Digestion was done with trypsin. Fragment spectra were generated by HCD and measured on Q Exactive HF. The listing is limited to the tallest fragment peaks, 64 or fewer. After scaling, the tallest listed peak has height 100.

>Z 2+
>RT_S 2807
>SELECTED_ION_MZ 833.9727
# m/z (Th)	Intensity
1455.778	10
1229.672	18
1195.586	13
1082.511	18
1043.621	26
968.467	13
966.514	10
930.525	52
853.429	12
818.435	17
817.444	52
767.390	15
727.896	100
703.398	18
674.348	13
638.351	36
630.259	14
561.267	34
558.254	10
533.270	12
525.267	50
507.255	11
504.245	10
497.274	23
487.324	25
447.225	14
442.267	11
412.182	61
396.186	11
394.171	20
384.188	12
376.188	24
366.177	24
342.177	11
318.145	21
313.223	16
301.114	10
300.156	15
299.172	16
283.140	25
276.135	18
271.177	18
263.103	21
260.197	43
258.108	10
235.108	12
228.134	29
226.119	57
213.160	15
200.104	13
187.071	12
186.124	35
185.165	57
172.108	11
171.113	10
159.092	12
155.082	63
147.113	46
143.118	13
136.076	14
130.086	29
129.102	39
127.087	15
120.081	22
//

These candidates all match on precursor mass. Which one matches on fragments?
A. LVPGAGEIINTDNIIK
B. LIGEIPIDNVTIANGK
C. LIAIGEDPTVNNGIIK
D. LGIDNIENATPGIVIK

A - LVPGAGEIINTDNIIK. In terms of matched b and y ions, the counts are 9 for A, 1 for B, 2 for C and 4 for D.

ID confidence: 99%
Annotation: y(1)-H2O (129.102); y(1)-NH3 (130.086); y(1) (147.113); a(2) (185.165); b(2) (213.160); PGA internal (226.119); AGE internal (258.108); y(2) (260.197); PGAG internal (283.140); GEI internal (300.156); PGAGE internal (412.182); IINT internal (442.267); y(4) (487.324); PGAGEI internal (525.267); y(6) (703.398); y(14)²⁺ (727.896); y(7) (817.444); y(8) (930.525); y(11) (1229.672)